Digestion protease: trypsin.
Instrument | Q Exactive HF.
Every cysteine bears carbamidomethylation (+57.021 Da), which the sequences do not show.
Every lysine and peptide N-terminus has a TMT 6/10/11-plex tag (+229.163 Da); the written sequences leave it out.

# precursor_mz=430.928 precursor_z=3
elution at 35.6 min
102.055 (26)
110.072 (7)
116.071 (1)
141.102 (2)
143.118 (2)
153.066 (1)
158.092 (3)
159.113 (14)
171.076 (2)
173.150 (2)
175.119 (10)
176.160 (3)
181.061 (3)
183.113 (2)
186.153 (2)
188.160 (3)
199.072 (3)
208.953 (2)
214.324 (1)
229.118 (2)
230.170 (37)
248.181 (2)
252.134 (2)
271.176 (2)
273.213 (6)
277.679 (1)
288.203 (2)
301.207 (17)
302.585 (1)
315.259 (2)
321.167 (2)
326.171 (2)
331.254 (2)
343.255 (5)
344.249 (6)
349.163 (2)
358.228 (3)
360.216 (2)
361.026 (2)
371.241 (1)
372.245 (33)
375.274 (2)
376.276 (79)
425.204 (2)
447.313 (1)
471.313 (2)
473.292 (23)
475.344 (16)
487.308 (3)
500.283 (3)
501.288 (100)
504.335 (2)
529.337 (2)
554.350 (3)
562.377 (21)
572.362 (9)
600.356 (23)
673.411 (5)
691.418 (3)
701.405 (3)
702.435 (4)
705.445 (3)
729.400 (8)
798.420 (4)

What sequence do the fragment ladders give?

The neutral mass is 1289.762 Da for the 3+ precursor at m/z 430.928.

y ladder as read from the C-terminus, with water plus a proton (19.018) as the base:
y1 376.276: +357.258 = K(+229.16)
y2 475.344: +99.068 = V
y3 562.377: +87.033 = S
y4 691.418: +129.041 = E
Interval from the last y ion to the full peptide (MH+): 599.35 = an unread stretch

b ladder from the N-terminus, baseline proton = 1.007:
b1 301.207: +300.200 = A with the terminal +229.16
b2 372.245: +71.038 = A
b3 501.288: +129.043 = E
b4 600.356: +99.068 = V
b5 729.400: +129.044 = E
MH+ - H2O - last b ion: 543.36 = an unread stretch

The matched sequence, AAEVESVK, has a theoretical mass of 1289.760 Da.

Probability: 0.99
Fragment assignments: {"102.06": "immonium E", "229.12": "internal EV", "230.17": "intact tag", "273.21": "a(1)", "301.21": "b(1)", "344.25": "a(2)", "372.25": "b(2)", "376.28": "y(1)", "473.29": "a(3)", "475.34": "y(2)", "501.29": "b(3)", "562.38": "y(3)", "572.36": "a(4)", "600.36": "b(4)", "673.41": "y(4)-H2O", "691.42": "y(4)", "701.41": "a(5)", "729.40": "b(5)", "798.42": "b(6)-H2O"}